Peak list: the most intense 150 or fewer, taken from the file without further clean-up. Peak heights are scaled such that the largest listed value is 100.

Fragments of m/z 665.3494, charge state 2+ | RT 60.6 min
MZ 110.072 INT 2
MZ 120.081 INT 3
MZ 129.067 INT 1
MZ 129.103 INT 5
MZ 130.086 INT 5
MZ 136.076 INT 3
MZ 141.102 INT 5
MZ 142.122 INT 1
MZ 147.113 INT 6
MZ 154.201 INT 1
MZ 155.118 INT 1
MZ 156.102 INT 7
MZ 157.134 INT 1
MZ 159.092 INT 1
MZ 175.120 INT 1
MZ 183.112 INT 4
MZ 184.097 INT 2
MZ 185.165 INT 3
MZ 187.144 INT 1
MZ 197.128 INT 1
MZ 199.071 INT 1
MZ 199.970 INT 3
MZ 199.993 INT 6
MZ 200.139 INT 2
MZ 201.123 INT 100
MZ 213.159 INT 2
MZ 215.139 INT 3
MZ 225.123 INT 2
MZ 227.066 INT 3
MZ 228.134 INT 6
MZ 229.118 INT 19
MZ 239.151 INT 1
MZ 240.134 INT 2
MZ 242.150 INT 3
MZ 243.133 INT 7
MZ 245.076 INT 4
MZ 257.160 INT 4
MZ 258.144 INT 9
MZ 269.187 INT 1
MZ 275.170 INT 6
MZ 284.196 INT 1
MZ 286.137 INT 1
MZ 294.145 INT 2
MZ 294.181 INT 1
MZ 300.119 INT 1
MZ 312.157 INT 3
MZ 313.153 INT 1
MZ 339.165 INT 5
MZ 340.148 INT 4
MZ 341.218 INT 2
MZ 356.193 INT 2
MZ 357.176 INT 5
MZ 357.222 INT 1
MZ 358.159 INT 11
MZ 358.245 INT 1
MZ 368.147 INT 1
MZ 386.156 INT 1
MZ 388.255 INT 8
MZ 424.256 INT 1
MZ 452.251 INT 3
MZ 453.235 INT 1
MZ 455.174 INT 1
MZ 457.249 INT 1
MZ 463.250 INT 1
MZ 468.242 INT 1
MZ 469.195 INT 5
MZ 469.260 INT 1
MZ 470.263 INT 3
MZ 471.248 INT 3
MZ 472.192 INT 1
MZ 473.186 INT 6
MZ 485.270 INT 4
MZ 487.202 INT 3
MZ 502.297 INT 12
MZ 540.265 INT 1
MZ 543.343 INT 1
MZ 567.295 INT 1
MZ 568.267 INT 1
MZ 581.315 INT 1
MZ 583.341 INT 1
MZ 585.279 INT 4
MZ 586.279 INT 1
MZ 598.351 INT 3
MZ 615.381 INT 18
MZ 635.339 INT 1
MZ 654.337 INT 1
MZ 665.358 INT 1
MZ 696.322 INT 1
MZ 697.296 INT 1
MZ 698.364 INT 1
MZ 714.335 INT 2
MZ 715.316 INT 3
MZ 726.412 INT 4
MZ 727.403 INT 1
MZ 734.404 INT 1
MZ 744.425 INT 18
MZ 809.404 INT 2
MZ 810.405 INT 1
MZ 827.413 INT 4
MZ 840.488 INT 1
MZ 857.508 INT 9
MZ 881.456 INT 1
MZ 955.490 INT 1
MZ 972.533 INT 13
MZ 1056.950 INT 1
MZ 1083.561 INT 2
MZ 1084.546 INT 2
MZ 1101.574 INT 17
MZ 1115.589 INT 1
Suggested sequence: DIEDLELNLQK
Chance of being right: 99%
Other candidates: nothing close
Chemical formula: C57H96N14O22
Theoretical neutral mass: 1328.6824 Da
Precursor error: +1.4 ppm
Explained intensity: 77%
Bonds covered: 9 of 10
Order taken from the database: D1-I2
Matched peaks:
y(1)-H2O: 129.103
y(1)-NH3: 130.086
y(1): 147.113
internal LN-CO: 200.139
a(2): 201.123
internal IE-CO: 215.139
internal IE-H2O: 225.123
internal ED-H2O: 227.066
internal LN: 228.134
b(2): 229.118
internal LQ: 242.150
internal IE: 243.133
internal ED: 245.076
y(2)-H2O: 257.160
y(2)-NH3: 258.144
y(2): 275.170
internal ELN-H2O: 339.165
b(3)-H2O: 340.148
internal LNL: 341.218
internal NLQ: 356.193
internal ELN: 357.176
b(3): 358.159
y(3): 388.255
b(4)-H2O: 455.174
internal LELN: 470.263
internal IEDL: 471.248
b(4): 473.186
y(4)-NH3: 485.270
internal EDLE: 487.202
y(4): 502.297
b(5)-H2O: 568.267
y(5)-NH3: 598.351
y(5): 615.381
b(6)-H2O: 697.296
b(6): 715.316
y(6)-H2O: 726.412
y(6)-NH3: 727.403
y(6): 744.425
y(7)-NH3: 840.488
y(7): 857.508
y(8): 972.533
y(9)-H2O: 1083.561
y(9)-NH3: 1084.546
y(9): 1101.574

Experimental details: organism=Apis mellifera. Proteolytic enzyme: trypsin. Instrument: Q Exactive.